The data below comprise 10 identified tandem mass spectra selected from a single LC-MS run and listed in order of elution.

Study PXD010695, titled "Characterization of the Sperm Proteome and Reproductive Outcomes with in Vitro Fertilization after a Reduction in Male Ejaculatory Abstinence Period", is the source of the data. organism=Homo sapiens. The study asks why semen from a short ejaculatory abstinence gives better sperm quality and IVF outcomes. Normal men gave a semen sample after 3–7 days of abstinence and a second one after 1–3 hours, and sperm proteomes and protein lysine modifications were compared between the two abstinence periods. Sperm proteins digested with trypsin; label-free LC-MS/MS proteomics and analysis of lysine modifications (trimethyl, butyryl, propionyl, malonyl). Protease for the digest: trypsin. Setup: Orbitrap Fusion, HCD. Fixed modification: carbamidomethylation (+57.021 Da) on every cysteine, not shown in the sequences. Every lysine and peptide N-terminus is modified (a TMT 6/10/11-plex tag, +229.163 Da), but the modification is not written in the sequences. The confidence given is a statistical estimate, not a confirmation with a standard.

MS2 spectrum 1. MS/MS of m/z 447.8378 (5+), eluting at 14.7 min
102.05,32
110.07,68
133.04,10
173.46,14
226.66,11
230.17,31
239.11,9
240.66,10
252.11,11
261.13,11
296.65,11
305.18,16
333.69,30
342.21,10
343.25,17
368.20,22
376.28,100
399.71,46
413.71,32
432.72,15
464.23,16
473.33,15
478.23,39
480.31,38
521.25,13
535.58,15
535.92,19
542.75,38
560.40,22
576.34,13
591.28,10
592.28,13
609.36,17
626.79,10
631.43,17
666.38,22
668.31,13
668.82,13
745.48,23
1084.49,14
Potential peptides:
1) IHEGCEEPATHNALAK: secure
Backbone bonds with an ion: 13 of 15
Source protein: Clathrin heavy chain 1 (CLTC, Q00610)
Residues: 866-881
Observed mass: 2234.153 Da
Assignments:
| m/z | ion |
|---|---|
| 376.28 | y(1) |
| 110.07 | imm H |
| 478.23 | b(6) 2+ |
| 480.31 | b(2) |
| 542.75 | b(7) 2+ |
| 413.71 | b(5) 2+ |
| 102.05 | imm E |
| 230.17 | cleaved tag |
| 333.69 | b(4) 2+ |
| 745.48 | y(5) |
| 560.40 | y(3) |
| 666.38 | b(4) |
| 535.92 | b(12) 3+ M+1 |
| 343.25 | b(1) |
| 631.43 | y(4) |
| 609.36 | b(3) |
| 305.18 | b(3) 2+ |
| 535.58 | b(12) 3+ |
| 1084.49 | b(7) |
| 592.28 | PATHNA internal |
| 668.82 | b(10)-H2O 2+ M+1 |
| 521.25 | PATHN internal |
| 576.34 | y(9) 2+ |
| 668.31 | b(10)-H2O 2+ |
| 252.11 | HN internal |
| 626.79 | b(9) 2+ |
| 591.28 | b(8) 2+ |
| 133.04 | imm C(cam) |
| 240.66 | b(2) 2+ |
| 239.11 | TH internal |

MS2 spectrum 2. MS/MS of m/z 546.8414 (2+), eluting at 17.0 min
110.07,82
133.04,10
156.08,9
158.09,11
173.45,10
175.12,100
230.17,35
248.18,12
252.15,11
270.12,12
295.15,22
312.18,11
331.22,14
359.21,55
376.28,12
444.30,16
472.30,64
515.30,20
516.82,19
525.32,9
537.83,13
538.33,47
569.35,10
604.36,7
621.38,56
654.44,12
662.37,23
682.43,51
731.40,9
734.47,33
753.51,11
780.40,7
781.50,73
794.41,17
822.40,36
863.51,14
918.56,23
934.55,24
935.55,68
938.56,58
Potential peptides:
1) EIPIVHR: probable
2) ELPIVHR: outside chance
The I/L forms fit the peaks equally well.
Backbone bonds with an ion: 6 of 6
Source protein: Signal peptidase complex catalytic subunit SEC11A (SEC11A, P67812)
Residues: 91-97
Observed mass: 1091.668 Da
Assignments for the first candidate:
| m/z | ion |
|---|---|
| 175.12 | y(1) |
| 110.07 | imm H |
| 781.50 | b(5) |
| 472.30 | b(2) |
| 621.38 | y(5) |
| 359.21 | b(1) |
| 682.43 | b(4) |
| 538.33 | prec-NH3 2+ |
| 230.17 | cleaved tag |
| 734.47 | y(6) |
| 918.56 | b(6) |
| 295.15 | y(2)-NH3 |
| 444.30 | a(2) |
| 331.22 | a(1) |
| 537.83 | prec-H2O 2+ |
| 654.44 | a(4) |
| 753.51 | a(5) |
| 158.09 | y(1)-NH3 |
| 312.18 | y(2) |
| 569.35 | b(3) |
| 604.36 | y(5)-NH3 |

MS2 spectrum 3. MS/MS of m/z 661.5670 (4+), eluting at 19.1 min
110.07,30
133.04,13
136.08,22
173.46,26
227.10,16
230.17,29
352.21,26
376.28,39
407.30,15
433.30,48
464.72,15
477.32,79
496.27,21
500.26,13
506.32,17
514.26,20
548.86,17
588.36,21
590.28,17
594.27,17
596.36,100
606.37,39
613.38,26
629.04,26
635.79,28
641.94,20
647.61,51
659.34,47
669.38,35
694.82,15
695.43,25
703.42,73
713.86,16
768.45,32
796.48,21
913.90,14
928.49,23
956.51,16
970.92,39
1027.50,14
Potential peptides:
1) YLYVCHYCHEGNDPETK: secure
Backbone bonds with an ion: 9 of 16
Source protein: Cysteine-rich secretory protein 1 (CRISP1, P54107)
Residues: 169-185
Observed mass: 2642.239 Da
Assignments:
| m/z | ion |
|---|---|
| 477.32 | y(2) |
| 703.42 | y(4) |
| 647.61 | b(13) 3+ |
| 376.28 | y(1) |
| 970.92 | b(13) 2+ |
| 606.37 | y(3) |
| 669.38 | b(3) |
| 768.45 | b(4) |
| 110.07 | imm H |
| 230.17 | cleaved tag |
| 352.21 | y(4) 2+ |
| 928.49 | b(5) |
| 136.08 | imm Y |
| 588.36 | y(3)-H2O |
| 506.32 | b(2) |
| 227.10 | PE internal |
| 694.82 | b(8) 2+ |
| 133.04 | imm C(cam) |

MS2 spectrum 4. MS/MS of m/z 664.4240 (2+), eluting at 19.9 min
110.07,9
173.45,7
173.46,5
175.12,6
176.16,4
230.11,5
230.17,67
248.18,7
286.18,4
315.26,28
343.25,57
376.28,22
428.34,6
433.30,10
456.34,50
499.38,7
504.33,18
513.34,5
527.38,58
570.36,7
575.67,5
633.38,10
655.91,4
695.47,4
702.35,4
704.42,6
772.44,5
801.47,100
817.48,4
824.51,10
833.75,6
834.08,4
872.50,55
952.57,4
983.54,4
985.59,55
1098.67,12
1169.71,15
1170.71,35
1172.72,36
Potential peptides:
1) IIAPAEQK: secure
Backbone bonds with an ion: 7 of 7
Source protein: Cytoplasmic dynein 2 heavy chain 1 (DYNC2H1, Q8NCM8)
Residues: 391-398
Observed mass: 1326.833 Da
Assignments:
| m/z | ion |
|---|---|
| 801.47 | y(5) |
| 230.17 | cleaved tag |
| 527.38 | b(3) |
| 343.25 | b(1) |
| 985.59 | y(7) |
| 872.50 | y(6) |
| 456.34 | b(2) |
| 315.26 | a(1) |
| 376.28 | y(1) |
| 504.33 | y(2) |
| 633.38 | y(3) |
| 824.51 | b(6) |
| 499.38 | a(3) |
| 704.42 | y(4) |
| 428.34 | a(2) |
| 655.91 | prec-NH3 2+ |
| 952.57 | b(7) |
| 695.47 | b(5) |

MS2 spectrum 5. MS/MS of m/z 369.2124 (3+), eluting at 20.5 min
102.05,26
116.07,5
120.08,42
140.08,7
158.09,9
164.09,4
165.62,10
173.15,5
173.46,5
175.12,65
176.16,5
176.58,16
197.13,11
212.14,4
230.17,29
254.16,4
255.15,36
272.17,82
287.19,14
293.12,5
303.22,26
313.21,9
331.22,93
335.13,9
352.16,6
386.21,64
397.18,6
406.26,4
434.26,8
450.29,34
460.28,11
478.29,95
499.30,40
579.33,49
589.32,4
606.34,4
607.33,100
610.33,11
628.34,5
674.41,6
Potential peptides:
1) TFEINPR: secure
Backbone bonds with an ion: 6 of 6
Observed mass: 1104.615 Da
Assignments:
| m/z | ion |
|---|---|
| 607.33 | b(3) |
| 478.29 | b(2) |
| 331.22 | b(1) |
| 272.17 | y(2) |
| 175.12 | y(1) |
| 386.21 | y(3) |
| 579.33 | a(3) |
| 120.08 | imm F |
| 499.30 | y(4) |
| 255.15 | y(2)-NH3 |
| 450.29 | a(2) |
| 230.17 | cleaved tag |
| 303.22 | a(1) |
| 102.05 | imm E |
| 460.28 | b(2)-H2O |
| 610.33 | y(5)-H2O |
| 158.09 | y(1)-NH3 |
| 628.34 | y(5) |
| 254.16 | y(2)-H2O |
| 589.32 | b(3)-H2O |

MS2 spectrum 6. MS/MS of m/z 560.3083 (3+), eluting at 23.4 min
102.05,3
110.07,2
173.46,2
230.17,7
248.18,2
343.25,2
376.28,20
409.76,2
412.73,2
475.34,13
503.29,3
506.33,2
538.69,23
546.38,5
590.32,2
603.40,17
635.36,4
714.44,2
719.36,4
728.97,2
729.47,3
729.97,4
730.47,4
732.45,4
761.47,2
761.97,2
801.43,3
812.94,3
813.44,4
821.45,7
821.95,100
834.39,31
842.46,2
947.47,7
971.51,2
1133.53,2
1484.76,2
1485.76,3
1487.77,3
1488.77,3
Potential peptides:
1) ICSEDLEGAVK: secure
Backbone bonds with an ion: 10 of 10
Source protein: Endosome/lysosome-associated apoptosis and autophagy regulator 1 (ELAPOR1, Q6UXG2)
Residues: 359-369
Observed mass: 1677.903 Da
Assignments:
| m/z | ion |
|---|---|
| 834.39 | b(5) |
| 376.28 | y(1) |
| 603.40 | y(4) |
| 475.34 | y(2) |
| 230.17 | cleaved tag |
| 947.47 | b(6) |
| 546.38 | y(3) |
| 732.45 | y(5) |
| 719.36 | b(4) |
| 503.29 | b(2) |
| 102.05 | imm E |
| 343.25 | b(1) |
| 590.32 | b(3) |
| 1133.53 | b(8) |
| 714.44 | y(5)-H2O |

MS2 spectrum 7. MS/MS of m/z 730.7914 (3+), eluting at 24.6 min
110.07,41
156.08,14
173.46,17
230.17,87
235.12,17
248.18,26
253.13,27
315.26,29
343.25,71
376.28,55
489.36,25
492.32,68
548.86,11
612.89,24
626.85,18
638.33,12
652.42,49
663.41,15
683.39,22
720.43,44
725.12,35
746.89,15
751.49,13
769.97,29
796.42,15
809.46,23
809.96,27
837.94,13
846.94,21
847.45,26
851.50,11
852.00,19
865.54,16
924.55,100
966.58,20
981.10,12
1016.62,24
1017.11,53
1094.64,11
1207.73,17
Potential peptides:
1) LPAKDIQTNVYIK: secure
Backbone bonds with an ion: 9 of 12
Source protein: 26S proteasome non-ATPase regulatory subunit 8 (PSMD8, P48556)
Residues: 215-227
Observed mass: 2189.352 Da
Assignments:
| m/z | ion |
|---|---|
| 924.55 | y(12) 2+ |
| 230.17 | cleaved tag |
| 343.25 | b(1) |
| 492.32 | b(5) 2+ |
| 376.28 | y(1) |
| 652.42 | y(3) |
| 720.43 | b(9) 2+ |
| 725.12 | prec-NH3 3+ |
| 315.26 | a(1) |
| 769.97 | b(10) 2+ |
| 489.36 | y(2) |
| 612.89 | b(7) 2+ |
| 966.58 | y(6) |
| 852.00 | b(11) 2+ M+1 |
| 1207.73 | y(8) |
| 865.54 | y(5) |
| 663.41 | b(8) 2+ |
| 751.49 | y(4) |
| 1094.64 | y(7) |
| 548.86 | b(6) 2+ |
| 851.50 | b(11) 2+ |

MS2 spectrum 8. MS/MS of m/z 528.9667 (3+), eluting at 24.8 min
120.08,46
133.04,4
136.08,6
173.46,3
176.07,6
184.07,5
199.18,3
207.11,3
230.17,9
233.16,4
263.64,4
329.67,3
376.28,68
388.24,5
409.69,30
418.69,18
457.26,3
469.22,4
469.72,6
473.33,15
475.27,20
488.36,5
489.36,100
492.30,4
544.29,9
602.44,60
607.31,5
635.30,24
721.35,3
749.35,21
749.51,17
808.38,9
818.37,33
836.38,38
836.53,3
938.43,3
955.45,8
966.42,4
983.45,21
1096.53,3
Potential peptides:
1) GTSCNSFLLK: secure
Backbone bonds with an ion: 8 of 9
Source protein: Cocaine- and amphetamine-regulated transcript protein (CARTPT, Q16568)
Residues: 105-114
Observed mass: 1583.878 Da
Assignments:
| m/z | ion |
|---|---|
| 489.36 | y(2) |
| 376.28 | y(1) |
| 602.44 | y(3) |
| 120.08 | imm F |
| 836.38 | b(6) |
| 818.37 | b(6)-H2O |
| 635.30 | b(4) |
| 983.45 | b(7) |
| 749.35 | b(5) |
| 475.27 | b(3) |
| 749.51 | y(4) |
| 808.38 | a(6) |
| 230.17 | cleaved tag |
| 955.45 | a(7) |
| 607.31 | a(4) |
| 388.24 | b(2) |
| 966.42 | b(7)-NH3 |
| 133.04 | imm C(cam) |
| 457.26 | b(3)-H2O |
| 721.35 | a(5) |
| 1096.53 | b(8) |

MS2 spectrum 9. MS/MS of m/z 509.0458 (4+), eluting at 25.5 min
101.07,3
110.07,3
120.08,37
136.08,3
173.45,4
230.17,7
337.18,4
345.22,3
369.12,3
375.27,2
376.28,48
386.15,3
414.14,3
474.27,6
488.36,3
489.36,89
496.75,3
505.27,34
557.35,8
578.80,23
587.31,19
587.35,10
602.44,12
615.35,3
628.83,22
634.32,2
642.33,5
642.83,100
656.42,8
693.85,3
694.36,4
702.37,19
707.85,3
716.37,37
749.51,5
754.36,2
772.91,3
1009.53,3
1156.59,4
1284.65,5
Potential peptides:
1) IHREEDFQFILK: secure
Backbone bonds with an ion: 6 of 11
Source protein: Protein HID1 (HID1, Q8IV36)
Residues: 332-343
Observed mass: 2032.154 Da
Assignments:
| m/z | ion |
|---|---|
| 642.83 | b(8) 2+ |
| 489.36 | y(2) |
| 376.28 | y(1) |
| 120.08 | imm F |
| 716.37 | b(9) 2+ |
| 505.27 | b(6) 2+ |
| 578.80 | b(7) 2+ |
| 602.44 | y(3) |
| 230.17 | cleaved tag |
| 749.51 | y(4) |
| 1284.65 | b(8) |
| 337.18 | b(6) 3+ |
| 1156.59 | b(7) |
| 707.85 | b(9)-NH3 2+ |
| 110.07 | imm H |
| 101.07 | imm Q |
| 772.91 | b(10) 2+ |
| 1009.53 | b(6) |
| 496.75 | b(6)-NH3 2+ |
| 634.32 | b(8)-NH3 2+ |

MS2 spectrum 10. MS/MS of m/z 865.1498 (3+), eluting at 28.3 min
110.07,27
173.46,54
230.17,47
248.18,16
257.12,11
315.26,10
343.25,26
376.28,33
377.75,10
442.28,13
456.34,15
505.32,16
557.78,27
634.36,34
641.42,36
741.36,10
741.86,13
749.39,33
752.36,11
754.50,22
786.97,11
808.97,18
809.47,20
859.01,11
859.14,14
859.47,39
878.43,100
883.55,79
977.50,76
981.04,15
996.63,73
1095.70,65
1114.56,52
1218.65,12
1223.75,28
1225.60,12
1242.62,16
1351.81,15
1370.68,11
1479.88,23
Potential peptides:
1) ILGQIELVQQQHVEDEEK: secure
Backbone bonds with an ion: 16 of 17
Source protein: Dynein axonemal heavy chain 1 (DNAH1, Q9P2D7)
Residues: 920-937
Observed mass: 2592.428 Da
Assignments:
| m/z | ion |
|---|---|
| 878.43 | y(5) |
| 883.55 | b(6) |
| 977.50 | y(6) |
| 996.63 | b(7) |
| 1095.70 | b(8) |
| 1114.56 | y(7) |
| 230.17 | cleaved tag |
| 859.47 | prec-NH3 3+ |
| 641.42 | b(4) |
| 634.36 | y(3) |
| 749.39 | y(4) |
| 376.28 | y(1) |
| 1223.75 | b(9) |
| 110.07 | imm H |
| 557.78 | y(7) 2+ |
| 343.25 | b(1) |
| 1479.88 | b(11) |
| 754.50 | b(5) |
| 809.47 | b(12) 2+ M+1 |
| 808.97 | b(12) 2+ |
| 1242.62 | y(8) |
| 505.32 | y(2) |
| 456.34 | b(2) |
| 1351.81 | b(10) |
| 859.14 | prec-H2O 3+ |
| 741.86 | y(10)-NH3 2+ M+1 |
| 1225.60 | y(8)-NH3 |
| 1370.68 | y(9) |
| 257.12 | QQ internal |
| 741.36 | y(10)-NH3 2+ |
| 315.26 | a(1) |